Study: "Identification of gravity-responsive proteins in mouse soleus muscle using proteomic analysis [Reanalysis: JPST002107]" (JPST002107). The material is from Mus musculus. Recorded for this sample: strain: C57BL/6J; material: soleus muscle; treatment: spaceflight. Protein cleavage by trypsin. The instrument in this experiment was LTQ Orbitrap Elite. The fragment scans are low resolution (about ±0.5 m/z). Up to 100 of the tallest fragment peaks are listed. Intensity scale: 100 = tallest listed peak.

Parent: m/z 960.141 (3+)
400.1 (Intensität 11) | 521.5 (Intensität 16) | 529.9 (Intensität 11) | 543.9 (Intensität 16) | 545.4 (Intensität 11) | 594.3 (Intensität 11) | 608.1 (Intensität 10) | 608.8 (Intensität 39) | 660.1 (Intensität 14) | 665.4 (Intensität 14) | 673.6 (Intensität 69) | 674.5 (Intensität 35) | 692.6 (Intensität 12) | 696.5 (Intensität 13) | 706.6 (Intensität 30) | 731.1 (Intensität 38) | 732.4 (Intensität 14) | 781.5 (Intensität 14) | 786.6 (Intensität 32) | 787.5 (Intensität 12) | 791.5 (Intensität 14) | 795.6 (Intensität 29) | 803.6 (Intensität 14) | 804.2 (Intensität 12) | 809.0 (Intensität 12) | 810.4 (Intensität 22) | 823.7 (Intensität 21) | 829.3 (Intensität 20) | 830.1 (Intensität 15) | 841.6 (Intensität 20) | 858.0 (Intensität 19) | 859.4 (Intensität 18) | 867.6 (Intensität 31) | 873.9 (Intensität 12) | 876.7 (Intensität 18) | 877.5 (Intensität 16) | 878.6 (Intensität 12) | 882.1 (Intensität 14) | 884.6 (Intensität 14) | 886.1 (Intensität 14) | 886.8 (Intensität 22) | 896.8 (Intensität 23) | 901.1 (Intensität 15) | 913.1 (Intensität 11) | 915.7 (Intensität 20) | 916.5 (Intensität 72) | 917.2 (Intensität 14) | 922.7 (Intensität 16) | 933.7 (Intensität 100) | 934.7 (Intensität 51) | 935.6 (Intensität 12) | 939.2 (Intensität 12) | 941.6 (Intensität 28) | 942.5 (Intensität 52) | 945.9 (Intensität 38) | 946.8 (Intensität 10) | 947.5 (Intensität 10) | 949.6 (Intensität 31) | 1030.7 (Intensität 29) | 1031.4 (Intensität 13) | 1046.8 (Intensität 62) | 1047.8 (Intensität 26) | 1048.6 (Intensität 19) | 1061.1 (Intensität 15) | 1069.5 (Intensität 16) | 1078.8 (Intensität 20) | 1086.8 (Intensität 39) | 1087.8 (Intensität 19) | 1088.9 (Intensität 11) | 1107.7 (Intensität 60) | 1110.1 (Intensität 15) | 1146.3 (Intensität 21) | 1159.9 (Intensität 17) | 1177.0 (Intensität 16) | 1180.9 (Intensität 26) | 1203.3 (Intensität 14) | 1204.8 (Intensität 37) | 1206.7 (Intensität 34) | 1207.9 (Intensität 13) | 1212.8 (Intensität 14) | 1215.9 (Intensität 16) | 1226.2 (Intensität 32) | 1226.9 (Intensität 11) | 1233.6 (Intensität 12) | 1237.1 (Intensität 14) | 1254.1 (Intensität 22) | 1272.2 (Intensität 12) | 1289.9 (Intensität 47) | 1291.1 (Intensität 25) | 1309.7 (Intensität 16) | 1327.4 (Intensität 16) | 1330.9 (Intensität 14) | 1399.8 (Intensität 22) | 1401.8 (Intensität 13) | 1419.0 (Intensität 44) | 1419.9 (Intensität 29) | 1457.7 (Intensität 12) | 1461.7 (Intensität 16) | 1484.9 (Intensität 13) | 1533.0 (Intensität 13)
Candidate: TREGNDLYHEMIESGVINLK[Carboxymethyl]DATSK
How sure: doubtful, 35%
Neutral mass: 2877.401 Da
Peak assignments: y5 at 521.5 | y8 at 934.7 | y9 at 1047.8 | y14 at 1533.0 | b6 at 673.6 | b7 at 786.6 | b8 at 949.6 | b10^2 at 608.8 | b16^2 at 916.5 | y7-NH3 at 803.6 | b19^2 or b9 at 1086.8 | b6+i at 674.5 | b7+i at 787.5 | y8+i at 935.6 | y9+i at 1048.6